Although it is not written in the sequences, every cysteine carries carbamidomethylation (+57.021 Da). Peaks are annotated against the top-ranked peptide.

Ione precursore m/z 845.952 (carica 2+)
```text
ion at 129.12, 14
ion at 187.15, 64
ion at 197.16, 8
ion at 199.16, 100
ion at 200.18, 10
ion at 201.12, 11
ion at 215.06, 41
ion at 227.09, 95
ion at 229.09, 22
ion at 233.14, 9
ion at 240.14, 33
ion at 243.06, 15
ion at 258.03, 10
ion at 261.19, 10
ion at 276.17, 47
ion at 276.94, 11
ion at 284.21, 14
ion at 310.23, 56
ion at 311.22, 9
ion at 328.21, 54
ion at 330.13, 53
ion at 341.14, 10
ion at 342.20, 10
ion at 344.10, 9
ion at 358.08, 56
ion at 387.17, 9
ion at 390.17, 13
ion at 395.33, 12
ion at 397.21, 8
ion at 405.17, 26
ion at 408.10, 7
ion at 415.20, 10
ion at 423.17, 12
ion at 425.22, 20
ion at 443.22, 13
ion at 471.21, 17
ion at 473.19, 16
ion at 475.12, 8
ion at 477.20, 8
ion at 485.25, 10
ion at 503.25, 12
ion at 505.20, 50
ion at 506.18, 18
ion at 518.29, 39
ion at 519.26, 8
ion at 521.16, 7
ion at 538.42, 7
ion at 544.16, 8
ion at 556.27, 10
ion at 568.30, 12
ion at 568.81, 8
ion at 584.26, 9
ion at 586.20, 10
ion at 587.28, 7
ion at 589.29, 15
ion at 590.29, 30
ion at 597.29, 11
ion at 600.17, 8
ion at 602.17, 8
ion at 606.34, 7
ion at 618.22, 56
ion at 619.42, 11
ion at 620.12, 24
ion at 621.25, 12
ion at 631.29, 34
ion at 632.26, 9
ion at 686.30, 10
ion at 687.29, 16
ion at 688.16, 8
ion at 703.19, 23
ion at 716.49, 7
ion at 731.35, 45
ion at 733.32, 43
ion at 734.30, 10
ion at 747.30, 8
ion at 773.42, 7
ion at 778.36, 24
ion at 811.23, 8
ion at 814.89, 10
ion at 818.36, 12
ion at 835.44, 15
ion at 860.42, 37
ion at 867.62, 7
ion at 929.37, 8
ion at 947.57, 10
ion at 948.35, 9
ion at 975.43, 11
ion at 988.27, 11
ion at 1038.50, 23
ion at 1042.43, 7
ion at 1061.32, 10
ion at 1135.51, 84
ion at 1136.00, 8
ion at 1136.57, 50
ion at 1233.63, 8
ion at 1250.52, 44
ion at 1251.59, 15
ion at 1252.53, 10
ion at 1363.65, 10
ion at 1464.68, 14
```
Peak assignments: 276.17 -> y2 +KE, 405.17 -> y3 +E, 518.29 -> y4 +L, 631.29 -> y5 +L, 778.36 -> y6 +F, 1038.50 -> y8 +ME, 1135.51 -> y9 +P, 568.30 -> y9^2, 1250.52 -> y10 +D, 1363.65 -> y11 +L, 1464.68 -> y12 +T, 733.32 -> y12^2, 227.09 -> b2 +LL, 328.21 -> b3 +T, 556.27 -> b5 +LD, 387.17 -> y3-H2O, 1233.63 -> y10-NH3, 310.23 -> b3-H2O, 423.17 -> b4-H2O, 538.42 -> b5-H2O, 1042.43 -> b9-H2O, 199.16 -> a2, 519.26 -> y4+i, 632.26 -> y5+i, 1251.59 -> y10+i
Peptide call: LLTLDPMEFLLEKE 0.99
Modifications: none
Formula: C78H127N15O24S
Theoretical neutral mass: 1689.8899 Da
Matched intensity: 39%
Bond coverage: 10 of 13
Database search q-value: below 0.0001
Stretches of unproven order: M7-E8, K13-E14

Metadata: Taxonomy: Trichodesmium erythraeum IMS101. Experimental condition: strain: IMS101. The protease here was trypsin. What were the spectra measured on? Orbitrap Fusion. Fragment tolerance: 0.5 m/z.